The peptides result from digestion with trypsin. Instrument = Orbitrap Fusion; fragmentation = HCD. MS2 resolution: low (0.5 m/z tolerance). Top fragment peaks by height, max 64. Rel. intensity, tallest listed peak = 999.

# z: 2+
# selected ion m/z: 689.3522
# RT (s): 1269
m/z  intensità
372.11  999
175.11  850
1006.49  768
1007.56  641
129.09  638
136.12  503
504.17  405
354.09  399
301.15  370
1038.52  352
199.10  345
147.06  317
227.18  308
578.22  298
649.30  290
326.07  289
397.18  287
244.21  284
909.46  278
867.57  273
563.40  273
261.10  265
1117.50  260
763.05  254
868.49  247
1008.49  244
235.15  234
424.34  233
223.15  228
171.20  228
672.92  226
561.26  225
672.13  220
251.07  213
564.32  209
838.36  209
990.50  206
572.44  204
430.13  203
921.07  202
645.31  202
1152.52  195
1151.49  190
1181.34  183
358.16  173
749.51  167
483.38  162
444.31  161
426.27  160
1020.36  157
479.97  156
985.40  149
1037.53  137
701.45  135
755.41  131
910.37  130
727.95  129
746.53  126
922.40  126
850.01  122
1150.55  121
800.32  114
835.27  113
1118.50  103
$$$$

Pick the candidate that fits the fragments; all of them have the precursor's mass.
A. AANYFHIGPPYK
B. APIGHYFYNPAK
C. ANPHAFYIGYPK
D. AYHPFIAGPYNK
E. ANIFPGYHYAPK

AYHPFIAGPYNK, labeled D. Matched ions (b and y): 4 for A, 1 for B, 4 for C, 13 for D and 4 for E.

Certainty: almost certain, 99%
Interpreted peaks: {"129.09": "y1-H2O", "136.12": "imm Y", "147.06": "y1", "235.15": "b2", "261.10": "y2", "354.09": "b3-H2O", "372.11": "b3", "504.17": "y4-NH3 or y9++", "561.26": "y5-NH3", "572.44": "y10++", "578.22": "y5", "649.30": "y6", "800.32": "b7", "909.46": "y8", "910.37": "y8 13C", "1006.49": "y9", "1117.50": "b10", "1118.50": "b10 13C"}